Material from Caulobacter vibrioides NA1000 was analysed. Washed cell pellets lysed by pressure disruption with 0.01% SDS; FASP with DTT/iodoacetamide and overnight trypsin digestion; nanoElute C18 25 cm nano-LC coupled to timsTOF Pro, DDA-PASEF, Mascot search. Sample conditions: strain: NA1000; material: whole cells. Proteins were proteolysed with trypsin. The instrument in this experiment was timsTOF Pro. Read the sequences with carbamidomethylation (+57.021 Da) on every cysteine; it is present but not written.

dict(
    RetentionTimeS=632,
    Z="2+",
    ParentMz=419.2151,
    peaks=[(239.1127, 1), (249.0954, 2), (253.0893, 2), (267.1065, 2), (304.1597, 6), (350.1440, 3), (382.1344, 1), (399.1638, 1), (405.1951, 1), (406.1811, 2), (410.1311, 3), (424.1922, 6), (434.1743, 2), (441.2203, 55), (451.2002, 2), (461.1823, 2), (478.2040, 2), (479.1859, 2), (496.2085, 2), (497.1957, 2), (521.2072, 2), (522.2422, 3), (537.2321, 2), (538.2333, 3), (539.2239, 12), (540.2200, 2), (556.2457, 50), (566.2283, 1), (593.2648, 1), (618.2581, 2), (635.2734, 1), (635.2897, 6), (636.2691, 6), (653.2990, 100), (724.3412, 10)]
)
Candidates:
* LAPDHER, confident, 99%
Molecular formula: C35H56N12O12
Calculated mass: 836.4141 Da
Mass error: +1.9 ppm
Share of listed intensity explained: 88%
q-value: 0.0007
Protein match: TetR-family transcriptional regulator (CCNA_02161, A0A0H3C9Q1)
Specificity: one end was not made by the enzyme
Stretches of unproven order: E6-R7
Annotation:
internal HE-28 239.1127
internal HE-18 249.0954
internal HE 267.1065
y2 304.1597
internal PDH 350.1440
internal DHE 382.1344
y3-17 424.1922
y3 441.2203
internal PDHE 479.1859
y4-18 538.2333
y4-17 539.2239
y4 556.2457
y5-18 635.2897
y5-17 636.2691
y5 653.2990
y6 724.3412